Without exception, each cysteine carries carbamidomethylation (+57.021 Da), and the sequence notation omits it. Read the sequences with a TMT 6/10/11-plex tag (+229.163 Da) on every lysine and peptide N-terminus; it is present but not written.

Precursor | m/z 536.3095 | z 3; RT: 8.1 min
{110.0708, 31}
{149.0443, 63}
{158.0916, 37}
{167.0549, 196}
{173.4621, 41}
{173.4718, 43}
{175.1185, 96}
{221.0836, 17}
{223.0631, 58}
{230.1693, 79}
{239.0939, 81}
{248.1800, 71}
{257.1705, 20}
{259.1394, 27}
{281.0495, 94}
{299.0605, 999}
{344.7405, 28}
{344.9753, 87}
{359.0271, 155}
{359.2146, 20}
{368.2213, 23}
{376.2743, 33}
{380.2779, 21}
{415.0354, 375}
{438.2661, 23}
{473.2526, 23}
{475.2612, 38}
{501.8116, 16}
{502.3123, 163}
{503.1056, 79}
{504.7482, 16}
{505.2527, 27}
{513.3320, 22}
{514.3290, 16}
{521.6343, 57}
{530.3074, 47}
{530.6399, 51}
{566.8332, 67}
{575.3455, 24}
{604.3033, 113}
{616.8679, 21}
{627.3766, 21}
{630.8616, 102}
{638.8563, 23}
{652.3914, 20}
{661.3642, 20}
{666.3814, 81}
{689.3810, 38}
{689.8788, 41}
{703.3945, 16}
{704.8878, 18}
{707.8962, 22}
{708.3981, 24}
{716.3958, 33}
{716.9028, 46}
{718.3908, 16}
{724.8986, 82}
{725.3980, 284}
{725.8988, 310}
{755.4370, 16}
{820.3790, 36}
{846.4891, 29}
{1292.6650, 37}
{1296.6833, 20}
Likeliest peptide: TKVTDEQATR - confident
Chemical formula: C62[13C]8H121N17[15N]2O23 | Protein: Uncharacterized protein (CTHT_0048270, G0SAY8) | Residues: 157-166 | Measured neutral mass: 1605.907 Da
Peak identities:
y1: 175.12
y4: 475.26
y5: 604.30
y7: 820.38
y9++: 638.86
b2++: 344.74
b5++: 502.31
b6++: 566.83
b7++: 630.86
b8++: 666.38
b9++: 716.90
y1-NH3: 158.09
y2-NH3: 259.14
b9-H2O++: 707.90
b9-NH3++: 708.40
prec-H2O+++: 530.31
tag ion: 230.17
prec-H2O+++ M+1: 530.64

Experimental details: The material is from Thermochaetoides thermophila. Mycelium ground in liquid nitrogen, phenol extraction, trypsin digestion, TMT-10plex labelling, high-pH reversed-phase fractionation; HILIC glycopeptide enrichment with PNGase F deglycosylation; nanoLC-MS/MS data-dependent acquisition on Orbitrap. Protease: trypsin. MS/MS on Q Exactive Plus, fragmentation by HCD.